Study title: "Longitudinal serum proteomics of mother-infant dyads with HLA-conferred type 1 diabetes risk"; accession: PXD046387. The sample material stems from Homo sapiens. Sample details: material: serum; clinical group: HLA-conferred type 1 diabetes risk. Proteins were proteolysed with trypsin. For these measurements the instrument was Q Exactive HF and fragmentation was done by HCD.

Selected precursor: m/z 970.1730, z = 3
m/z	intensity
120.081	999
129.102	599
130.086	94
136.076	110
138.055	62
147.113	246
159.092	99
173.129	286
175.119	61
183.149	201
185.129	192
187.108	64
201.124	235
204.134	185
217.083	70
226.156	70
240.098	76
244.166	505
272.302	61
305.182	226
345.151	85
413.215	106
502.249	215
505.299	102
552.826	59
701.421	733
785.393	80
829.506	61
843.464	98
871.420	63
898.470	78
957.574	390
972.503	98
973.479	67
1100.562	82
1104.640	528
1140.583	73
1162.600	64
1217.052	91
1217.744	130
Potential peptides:
  [Carbamyl]-GFPIKEDFLEQSEQLFGAKPVSLTGK	35%
Measured neutral mass: 2907.497 Da
Annotation: y1 = 147.11, y2 = 204.13, y3 = 305.18, y5 = 505.30, y7 = 701.42, y10 = 957.57, y11 = 1104.64, y11++ = 552.83, y1-H2O = 129.10, y1-NH3 = 130.09, y2-NH3 = 187.11, y4-NH3++ = 201.12, SE internal = 217.08, KP internal = 226.16, immonium F = 120.08